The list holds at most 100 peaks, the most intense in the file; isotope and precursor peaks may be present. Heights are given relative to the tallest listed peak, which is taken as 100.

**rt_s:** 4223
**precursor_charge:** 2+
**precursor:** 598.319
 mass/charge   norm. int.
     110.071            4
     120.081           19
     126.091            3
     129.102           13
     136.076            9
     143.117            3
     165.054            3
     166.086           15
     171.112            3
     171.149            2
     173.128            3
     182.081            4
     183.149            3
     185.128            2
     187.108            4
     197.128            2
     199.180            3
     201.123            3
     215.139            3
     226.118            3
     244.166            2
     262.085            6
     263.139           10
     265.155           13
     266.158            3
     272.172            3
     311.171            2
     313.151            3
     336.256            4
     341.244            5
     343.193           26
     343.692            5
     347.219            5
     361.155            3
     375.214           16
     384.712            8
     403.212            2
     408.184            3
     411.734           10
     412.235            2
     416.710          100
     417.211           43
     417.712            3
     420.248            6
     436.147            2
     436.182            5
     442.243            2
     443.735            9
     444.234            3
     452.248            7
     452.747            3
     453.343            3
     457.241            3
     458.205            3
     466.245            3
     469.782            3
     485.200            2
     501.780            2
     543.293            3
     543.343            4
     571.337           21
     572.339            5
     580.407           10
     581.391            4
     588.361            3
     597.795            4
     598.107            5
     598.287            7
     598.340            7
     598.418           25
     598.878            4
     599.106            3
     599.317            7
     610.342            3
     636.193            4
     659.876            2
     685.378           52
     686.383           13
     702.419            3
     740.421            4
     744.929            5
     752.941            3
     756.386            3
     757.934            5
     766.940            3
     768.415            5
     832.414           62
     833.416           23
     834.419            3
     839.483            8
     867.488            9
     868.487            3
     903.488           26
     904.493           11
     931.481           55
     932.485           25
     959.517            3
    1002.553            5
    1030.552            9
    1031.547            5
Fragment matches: 166.086 y_1 +F, 265.155 y_2 +V, 375.214 b_3 +RAF, 571.337 b_5 +PV, 685.378 b_6 +N, 343.193 b_6 2+, 832.414 b_7 +M[+15.9949], 416.710 b_7 2+, 931.481 b_8 +V, 466.245 b_8 2+, 1030.552 b_9 +V, 904.493 y_8-CH4SO, 768.415 b_7-CH4SO, 867.488 b_8-CH4SO, 457.241 b_8-H2O 2+, 347.219 a_3, 543.343 a_5, 903.488 a_8, 1002.553 a_9, 197.128 internal-PV, 262.085 internal-NM[+15.9949], 311.171 internal-PVN, 361.155 internal-VNM[+15.9949], 458.205 internal-PVNM[+15.9949], 120.081 imm(F), 266.158 y_2 isotope, 343.692 b_6 2+ isotope, 417.211 b_7 2+ isotope, 417.712 b_7 2+ 2nd isotope, 572.339 b_5 isotope, 686.383 b_6 isotope, 833.416 b_7 isotope, 834.419 b_7 2nd isotope, 868.487 b_8-CH4SO isotope, 932.485 b_8 isotope, 1031.547 b_9 isotope
Candidates, best first:
1) RAFPVNM[+15.9949]VVF (very high)
Molecular formula: C56H86N14O13S | Calculated monoisotopic mass: 1194.6220 Da | Bond coverage: 6 of 9 | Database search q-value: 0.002 | From protein: Solute carrier family 25 member 47 (SLC25A47, Q6Q0C1) | Location: 284-293 | Measured neutral mass: 1194.623 Da

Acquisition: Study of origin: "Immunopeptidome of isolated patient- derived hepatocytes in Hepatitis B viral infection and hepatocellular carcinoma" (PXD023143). Sample organism: Homo sapiens. Sample conditions: extract: HLA-I bound peptides (immunoprecipitation). Undigested sample; no protease applied. Mass spectrometer: Orbitrap Fusion Lumos. Fragmentation method: HCD.